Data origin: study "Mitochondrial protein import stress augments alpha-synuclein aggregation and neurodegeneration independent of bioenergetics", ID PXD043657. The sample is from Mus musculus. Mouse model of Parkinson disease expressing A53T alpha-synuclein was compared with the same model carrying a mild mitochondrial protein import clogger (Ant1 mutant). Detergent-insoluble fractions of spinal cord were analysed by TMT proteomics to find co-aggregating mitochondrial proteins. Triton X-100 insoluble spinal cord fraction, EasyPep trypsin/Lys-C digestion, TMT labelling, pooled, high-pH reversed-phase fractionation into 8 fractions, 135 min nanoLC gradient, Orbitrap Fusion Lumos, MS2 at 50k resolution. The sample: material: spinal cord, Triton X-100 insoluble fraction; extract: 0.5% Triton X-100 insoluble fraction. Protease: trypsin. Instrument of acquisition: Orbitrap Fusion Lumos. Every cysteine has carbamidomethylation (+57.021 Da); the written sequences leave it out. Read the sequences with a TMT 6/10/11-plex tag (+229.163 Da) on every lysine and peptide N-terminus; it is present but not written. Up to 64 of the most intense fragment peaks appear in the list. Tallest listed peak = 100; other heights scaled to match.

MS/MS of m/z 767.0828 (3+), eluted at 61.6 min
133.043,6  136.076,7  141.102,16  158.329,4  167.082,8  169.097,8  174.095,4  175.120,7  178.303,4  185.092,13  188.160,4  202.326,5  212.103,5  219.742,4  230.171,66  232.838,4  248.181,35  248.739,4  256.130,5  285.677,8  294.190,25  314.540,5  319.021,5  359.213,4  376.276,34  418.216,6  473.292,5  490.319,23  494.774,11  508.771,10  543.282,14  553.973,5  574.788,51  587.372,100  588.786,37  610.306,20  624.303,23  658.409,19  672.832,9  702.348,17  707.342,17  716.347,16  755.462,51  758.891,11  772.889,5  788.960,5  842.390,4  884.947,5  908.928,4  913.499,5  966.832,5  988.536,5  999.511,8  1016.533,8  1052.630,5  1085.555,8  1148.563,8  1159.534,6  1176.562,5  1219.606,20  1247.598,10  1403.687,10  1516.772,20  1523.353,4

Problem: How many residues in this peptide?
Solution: Number of residues: 18.

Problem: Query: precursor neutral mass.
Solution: 2298.227 Da, which is the difference m/z − 1.00728 multiplied by 3.

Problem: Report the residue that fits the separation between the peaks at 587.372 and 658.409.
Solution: The separation is 71.037, consistent with alanine (A) at residue mass 71.037.

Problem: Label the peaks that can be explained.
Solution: 376.276 -> y1 +K; 490.319 -> y2 +N; 587.372 -> y3 +P; 294.190 -> y3^2; 658.409 -> y4 +A; 755.462 -> y5 +P; 1052.630 -> y8 +PSL; 1016.533 -> b8; 508.771 -> b8^2; 1176.562 -> b9 +C; 588.786 -> b9^2; 1247.598 -> b10 +A; 624.303 -> b10^2; 672.832 -> b11^2 +P; 716.347 -> b12^2 +S; 772.889 -> b13^2 +L; 473.292 -> y2-17; 285.677 -> y3-17^2; 999.511 -> b8-17; 1159.534 -> b9-17; 707.342 -> b12-18^2; 988.536 -> a8; 1148.563 -> a9; 1219.606 -> a10; 141.102 -> int. AP-28; 167.082 -> int. PS-18; 169.097 -> int. AP; 185.092 -> int. PS; 212.103 -> int. PN; 256.130 -> int. APS; 133.043 -> imm(C(cam)); 230.171 -> cleaved tag

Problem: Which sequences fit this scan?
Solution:
#1 GRQESTGACAPSLPAPNK (99%)